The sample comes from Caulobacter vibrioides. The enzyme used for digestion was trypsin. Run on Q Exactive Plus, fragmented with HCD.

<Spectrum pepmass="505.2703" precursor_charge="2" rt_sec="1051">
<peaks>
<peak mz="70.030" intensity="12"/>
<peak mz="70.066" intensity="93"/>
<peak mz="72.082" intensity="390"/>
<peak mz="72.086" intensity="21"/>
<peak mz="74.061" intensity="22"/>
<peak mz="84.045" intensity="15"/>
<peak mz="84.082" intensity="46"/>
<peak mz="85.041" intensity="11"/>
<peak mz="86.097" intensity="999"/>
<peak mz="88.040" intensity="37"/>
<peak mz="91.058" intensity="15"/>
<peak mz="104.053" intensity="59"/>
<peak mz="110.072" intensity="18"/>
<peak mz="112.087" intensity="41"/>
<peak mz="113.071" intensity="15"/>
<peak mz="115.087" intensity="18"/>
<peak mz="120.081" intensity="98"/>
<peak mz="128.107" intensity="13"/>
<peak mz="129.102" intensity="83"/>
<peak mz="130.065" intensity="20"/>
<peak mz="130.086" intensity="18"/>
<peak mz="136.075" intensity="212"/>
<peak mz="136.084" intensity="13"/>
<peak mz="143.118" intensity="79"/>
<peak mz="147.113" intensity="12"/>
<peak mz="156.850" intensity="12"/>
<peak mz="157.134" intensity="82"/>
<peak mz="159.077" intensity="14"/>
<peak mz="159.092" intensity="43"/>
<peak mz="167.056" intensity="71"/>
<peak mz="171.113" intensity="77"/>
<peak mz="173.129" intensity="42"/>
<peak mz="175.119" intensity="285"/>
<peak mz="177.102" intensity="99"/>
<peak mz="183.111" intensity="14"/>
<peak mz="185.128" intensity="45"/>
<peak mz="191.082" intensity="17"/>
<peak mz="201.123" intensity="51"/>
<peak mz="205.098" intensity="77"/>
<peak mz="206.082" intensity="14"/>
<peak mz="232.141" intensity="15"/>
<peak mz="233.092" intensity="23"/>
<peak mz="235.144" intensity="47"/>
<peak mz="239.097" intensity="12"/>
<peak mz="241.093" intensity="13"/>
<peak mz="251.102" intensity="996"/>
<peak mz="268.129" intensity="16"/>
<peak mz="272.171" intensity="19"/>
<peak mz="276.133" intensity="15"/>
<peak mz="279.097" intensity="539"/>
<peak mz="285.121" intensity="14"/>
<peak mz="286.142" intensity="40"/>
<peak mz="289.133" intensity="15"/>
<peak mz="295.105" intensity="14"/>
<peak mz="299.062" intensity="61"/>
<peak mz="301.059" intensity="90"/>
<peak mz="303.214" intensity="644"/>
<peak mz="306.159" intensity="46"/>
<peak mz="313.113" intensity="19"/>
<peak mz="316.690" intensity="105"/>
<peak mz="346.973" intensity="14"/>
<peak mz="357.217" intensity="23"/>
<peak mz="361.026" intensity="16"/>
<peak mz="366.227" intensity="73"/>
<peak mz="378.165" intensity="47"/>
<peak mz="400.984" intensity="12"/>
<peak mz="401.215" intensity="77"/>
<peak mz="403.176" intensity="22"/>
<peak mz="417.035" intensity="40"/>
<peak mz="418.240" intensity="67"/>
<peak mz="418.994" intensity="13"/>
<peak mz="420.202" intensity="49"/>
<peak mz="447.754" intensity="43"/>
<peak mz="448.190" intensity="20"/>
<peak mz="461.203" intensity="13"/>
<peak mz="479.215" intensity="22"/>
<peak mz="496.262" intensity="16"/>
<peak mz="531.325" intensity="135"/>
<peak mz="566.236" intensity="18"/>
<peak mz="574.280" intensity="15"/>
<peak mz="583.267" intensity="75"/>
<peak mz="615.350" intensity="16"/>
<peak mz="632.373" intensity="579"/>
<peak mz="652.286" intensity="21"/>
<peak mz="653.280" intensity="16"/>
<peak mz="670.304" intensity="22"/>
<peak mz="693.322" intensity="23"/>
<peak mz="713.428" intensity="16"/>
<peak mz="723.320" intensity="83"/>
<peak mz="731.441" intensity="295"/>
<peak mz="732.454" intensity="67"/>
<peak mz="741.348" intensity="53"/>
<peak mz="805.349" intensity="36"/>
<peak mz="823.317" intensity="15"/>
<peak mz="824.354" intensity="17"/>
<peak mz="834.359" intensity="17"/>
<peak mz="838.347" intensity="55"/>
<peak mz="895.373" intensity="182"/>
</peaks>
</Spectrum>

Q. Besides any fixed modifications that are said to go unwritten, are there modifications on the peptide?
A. No, none to report.

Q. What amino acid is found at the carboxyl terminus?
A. That is arginine (R).

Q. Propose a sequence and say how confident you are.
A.
  DYVTLDKR (confidence 99%)

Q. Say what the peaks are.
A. {"72.082": "imm V", "74.061": "imm T", "84.082": "imm K-NH3", "86.097": "imm L/I", "88.040": "a1", "112.087": "imm R-NH3", "136.075": "imm Y", "173.129": "internal VT-CO", "175.119": "y1", "183.111": "internal VT-H2O", "201.123": "internal VT", "251.102": "a2", "279.097": "b2", "303.214": "y2", "316.690": "y5++", "357.217": "y6-H2O++", "366.227": "y6++", "378.165": "b3", "401.215": "y3-NH3", "418.240": "y3", "447.754": "y7++", "461.203": "b4-H2O", "479.215": "b4", "496.262": "precursor-H2O++", "531.325": "y4", "615.350": "y5-NH3", "632.373": "y5", "713.428": "y6-H2O", "731.441": "y6"}

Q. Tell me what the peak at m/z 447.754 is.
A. m/z 447.754 is identified as y7++, representing the last 7 residues (YVTLDKR), charge 2+.

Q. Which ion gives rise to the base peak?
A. The signal at m/z 86.097 corresponds to imm L/I, namely the immonium ion of leucine or isoleucine.

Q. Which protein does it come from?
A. Citrate synthase (CCNA_01983, A0A0H3C985), residues 419 to 426.

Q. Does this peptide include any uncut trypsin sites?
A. The count is 1, after K7.